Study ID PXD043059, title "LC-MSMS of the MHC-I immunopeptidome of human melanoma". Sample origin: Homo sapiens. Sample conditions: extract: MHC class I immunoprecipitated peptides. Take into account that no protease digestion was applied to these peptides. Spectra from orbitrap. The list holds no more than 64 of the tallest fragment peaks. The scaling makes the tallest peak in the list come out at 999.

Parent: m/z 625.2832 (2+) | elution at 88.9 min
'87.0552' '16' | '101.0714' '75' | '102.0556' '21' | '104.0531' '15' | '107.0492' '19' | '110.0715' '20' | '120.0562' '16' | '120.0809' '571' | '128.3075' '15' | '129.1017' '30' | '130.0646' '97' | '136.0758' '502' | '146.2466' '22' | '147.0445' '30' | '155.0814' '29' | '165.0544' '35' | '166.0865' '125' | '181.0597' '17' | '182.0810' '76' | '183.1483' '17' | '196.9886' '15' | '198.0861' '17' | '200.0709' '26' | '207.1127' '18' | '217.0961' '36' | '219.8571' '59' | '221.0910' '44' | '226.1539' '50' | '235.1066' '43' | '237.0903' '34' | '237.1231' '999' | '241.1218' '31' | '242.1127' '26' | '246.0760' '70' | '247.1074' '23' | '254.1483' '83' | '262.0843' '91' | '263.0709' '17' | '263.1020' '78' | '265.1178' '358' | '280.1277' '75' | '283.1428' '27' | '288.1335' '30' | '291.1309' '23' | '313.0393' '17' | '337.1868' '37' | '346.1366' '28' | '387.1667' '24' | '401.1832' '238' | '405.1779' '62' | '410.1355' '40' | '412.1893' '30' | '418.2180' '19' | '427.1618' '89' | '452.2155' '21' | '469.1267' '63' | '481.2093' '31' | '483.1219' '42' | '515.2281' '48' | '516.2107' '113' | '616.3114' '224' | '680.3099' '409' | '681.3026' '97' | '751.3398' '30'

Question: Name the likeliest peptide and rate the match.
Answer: {"TYFSAPGVM(+15.99)NF": "99%"}

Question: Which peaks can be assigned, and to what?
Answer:
| m/z | ion |
|---|---|
| 87.0552 | Imm-N |
| 104.0531 | Imm-M |
| 120.0809 | Imm-F |
| 136.0758 | Imm-Y |
| 155.0814 | int. PG |
| 166.0865 | y1 |
| 207.1127 | int. FS-28 |
| 217.0961 | int. FS-18 |
| 235.1066 | int. FS |
| 237.1231 | a2 |
| 247.1074 | b2-18 |
| 254.1483 | int. PGV |
| 262.0843 | int. M(+15.99)N |
| 263.1020 | y2-17 |
| 265.1178 | b2 |
| 280.1277 | y2 |
| 401.1832 | int. PGVM(+15.99) |
| 410.1355 | y3-17 |
| 412.1893 | b3 |
| 427.1618 | y3 |
| 481.2093 | b4-18 |
| 515.2281 | int. PGVM(+15.99)N |
| 616.3114 | y6-64 |
| 680.3099 | y6 |
| 751.3398 | y7 |

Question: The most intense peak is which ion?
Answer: The peak at m/z 237.1231 is a2: the first 2 residues (TY), charge 1+, minus CO.

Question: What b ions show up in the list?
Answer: b2 and b3.